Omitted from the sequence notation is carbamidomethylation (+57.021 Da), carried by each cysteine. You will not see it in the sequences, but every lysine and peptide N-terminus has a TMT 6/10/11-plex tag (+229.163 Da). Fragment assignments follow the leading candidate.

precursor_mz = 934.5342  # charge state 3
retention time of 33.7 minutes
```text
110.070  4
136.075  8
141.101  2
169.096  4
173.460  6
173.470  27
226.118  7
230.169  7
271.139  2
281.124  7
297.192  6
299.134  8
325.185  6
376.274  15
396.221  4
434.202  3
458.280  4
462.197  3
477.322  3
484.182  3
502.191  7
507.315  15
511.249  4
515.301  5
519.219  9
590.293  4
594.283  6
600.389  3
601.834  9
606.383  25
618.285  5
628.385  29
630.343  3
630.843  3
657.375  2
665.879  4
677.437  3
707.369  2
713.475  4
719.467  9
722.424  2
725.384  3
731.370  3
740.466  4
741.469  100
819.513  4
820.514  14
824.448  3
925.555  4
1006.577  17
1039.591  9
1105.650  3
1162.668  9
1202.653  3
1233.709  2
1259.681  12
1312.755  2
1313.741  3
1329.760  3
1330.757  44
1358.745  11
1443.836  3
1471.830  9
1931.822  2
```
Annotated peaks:
376.274: y1
507.315: y2
606.383: y3
719.467: y4
820.514: y5
1006.577: y7
1105.650: y8
1162.668: y9
1233.709: y10
1330.757: y11
665.879: y11^2+
1443.836: y12
722.424: y12^2+
458.280: b2
515.301: b3
628.385: b4
741.469: b5
925.555: b7
1039.591: b8
1202.653: b9
1259.681: b10
1358.745: b11
1471.830: b12
1312.755: y11-18
1313.741: y11-17
657.375: y11-17^2+
600.389: a4
713.475: a5
141.101: int PA-28
169.096: int PA
226.118: int PAG
281.124: int PSN-18
299.134: int PSN
325.185: int PAGV
396.221: int PAGVA
434.202: int NYGV
462.197: int PSNY
511.249: int PAGVAD
519.219: int PSNYG
618.285: int PSNYGV
136.075: imm(Y)
230.169: whole tag
Putative peptide: EVGIIPSNYGVLPAGVADTIVMK
Confidence: very high
Modifications: only the fixed ones | Formula: C122[13C]8H215N27[15N]2O36S | Monoisotopic mass: 2800.5814 Da | Precursor error: -0.2 ppm | Explained intensity: 80% | Observed mass: 2800.581 Da | Residues the ladder does not order: E1-V2, P6-S7, A17-D18

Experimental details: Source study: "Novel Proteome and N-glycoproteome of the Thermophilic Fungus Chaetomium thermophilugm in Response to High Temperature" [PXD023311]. Species of origin: Thermochaetoides thermophila. The sample: strain: CGMCC 3.17990; material: mycelium; medium: CCM medium; time: 3 days growth; temperature: 30, 50 and 55 °C mixed in one TMT set; fraction: 13. The protein sample was treated with trypsin for digestion. Acquisition details: instrument Q Exactive Plus, fragmentation HCD.